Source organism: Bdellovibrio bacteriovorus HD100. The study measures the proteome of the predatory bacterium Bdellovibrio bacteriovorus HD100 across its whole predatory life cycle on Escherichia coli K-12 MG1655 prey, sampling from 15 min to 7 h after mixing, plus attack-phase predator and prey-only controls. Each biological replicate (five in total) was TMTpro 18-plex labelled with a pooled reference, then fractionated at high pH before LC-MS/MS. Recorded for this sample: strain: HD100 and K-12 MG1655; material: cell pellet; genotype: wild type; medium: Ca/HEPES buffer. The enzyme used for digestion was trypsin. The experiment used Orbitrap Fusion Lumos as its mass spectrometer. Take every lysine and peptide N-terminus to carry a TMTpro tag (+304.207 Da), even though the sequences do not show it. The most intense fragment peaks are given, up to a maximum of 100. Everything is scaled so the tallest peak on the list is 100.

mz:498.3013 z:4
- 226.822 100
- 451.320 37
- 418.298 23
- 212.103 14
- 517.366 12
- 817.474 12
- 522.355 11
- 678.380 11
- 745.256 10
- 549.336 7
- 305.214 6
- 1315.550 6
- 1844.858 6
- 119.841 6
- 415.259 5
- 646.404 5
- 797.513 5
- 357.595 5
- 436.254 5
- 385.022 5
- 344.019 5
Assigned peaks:
305.21: cleaved tag
415.26: y5-NH3++
418.30: b1
451.32: y1
517.37: b2
522.36: y2
646.40: b3
817.47: b5
Best candidate: LVEGNVLDPNLAK
Confidence: 99%
Calculated mass: 1989.1756 Da | Mass error: +0.3 ppm | Explained intensity: 38% | Backbone bonds with an ion: 6 of 12 | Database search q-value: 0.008 | Measured neutral mass: 1989.176 Da